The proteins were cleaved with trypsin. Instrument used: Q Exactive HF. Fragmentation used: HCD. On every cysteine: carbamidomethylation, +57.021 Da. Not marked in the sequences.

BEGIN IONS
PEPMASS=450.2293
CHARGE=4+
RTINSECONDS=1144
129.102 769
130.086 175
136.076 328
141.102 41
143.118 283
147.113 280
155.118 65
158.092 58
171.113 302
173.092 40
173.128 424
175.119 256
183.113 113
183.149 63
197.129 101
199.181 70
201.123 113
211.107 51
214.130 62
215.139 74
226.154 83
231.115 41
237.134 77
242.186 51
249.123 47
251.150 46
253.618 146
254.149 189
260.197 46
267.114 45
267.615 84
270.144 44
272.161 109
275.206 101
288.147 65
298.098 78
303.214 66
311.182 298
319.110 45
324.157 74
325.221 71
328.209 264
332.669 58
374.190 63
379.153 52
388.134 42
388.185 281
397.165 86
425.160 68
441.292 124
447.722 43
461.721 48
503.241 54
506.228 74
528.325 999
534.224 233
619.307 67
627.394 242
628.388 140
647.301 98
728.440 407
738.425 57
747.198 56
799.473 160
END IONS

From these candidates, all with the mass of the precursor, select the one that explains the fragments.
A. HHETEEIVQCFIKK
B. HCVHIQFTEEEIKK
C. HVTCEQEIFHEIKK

The answer is B, HCVHIQFTEEEIKK. A count of matched b and y ions gives 2 for A, 10 for B and 3 for C.

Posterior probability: 0.99
Labelled peaks: y1-H2O (129.102) | y1-NH3 (130.086) | y1 (147.113) | b4++ (267.615) | y2 (275.206) | b2 (298.098) | b5++ (324.157) | b3-H2O (379.153) | b6++ (388.185) | b3 (397.165) | b7++ (461.721) | b8-H2O++ (503.241) | a4 (506.228) | b4 (534.224) | b5 (647.301)